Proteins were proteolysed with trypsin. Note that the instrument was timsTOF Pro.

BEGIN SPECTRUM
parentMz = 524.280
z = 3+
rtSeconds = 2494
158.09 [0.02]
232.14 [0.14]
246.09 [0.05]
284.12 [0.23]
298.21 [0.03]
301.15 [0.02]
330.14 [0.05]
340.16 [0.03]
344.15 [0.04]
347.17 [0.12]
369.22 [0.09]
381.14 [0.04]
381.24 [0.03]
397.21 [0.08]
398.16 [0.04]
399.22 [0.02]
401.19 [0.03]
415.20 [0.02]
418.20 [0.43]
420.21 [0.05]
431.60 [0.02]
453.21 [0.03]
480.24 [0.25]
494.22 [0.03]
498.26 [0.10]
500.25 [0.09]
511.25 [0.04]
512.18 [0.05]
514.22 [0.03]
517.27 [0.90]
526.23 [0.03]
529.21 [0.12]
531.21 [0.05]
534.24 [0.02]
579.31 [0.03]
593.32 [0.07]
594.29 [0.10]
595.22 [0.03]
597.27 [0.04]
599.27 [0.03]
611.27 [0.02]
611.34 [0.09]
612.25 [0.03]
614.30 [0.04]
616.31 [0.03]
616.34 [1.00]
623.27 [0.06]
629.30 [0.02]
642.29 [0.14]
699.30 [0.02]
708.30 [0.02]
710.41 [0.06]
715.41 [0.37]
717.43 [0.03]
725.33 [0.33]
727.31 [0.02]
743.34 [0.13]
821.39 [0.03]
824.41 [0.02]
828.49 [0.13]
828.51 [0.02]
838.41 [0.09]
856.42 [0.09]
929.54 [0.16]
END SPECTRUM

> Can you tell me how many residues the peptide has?
Residues: 15.

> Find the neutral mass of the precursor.
Neutral mass: 1569.818 Da; formula: (m/z − 1.00728) × 3.

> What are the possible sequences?
MNPDAITLVVVADGR (99%)

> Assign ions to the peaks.
y6 616.34, y5 517.27, y4 418.20, y7 715.41, b7-H2O 725.33, internal PDA 284.12, y9 929.54, b6 642.29, y2 232.14, b7 743.34, y8 828.49, b5 529.21, y3 347.17, internal PDAIT 498.26, internal PDAITL 611.34, b8 856.42, b8-H2O 838.41, internal PDAI 397.21, b5-NH3 512.18, y3-NH3 330.14, a6 614.30, internal VVV 298.21, y1-NH3 158.09

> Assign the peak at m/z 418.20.
The m/z 418.20 peak is y4, meaning the last 4 residues (ADGR), charge 1+.

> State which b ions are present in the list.
b5, b6, b7 and b8.

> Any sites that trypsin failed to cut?
None.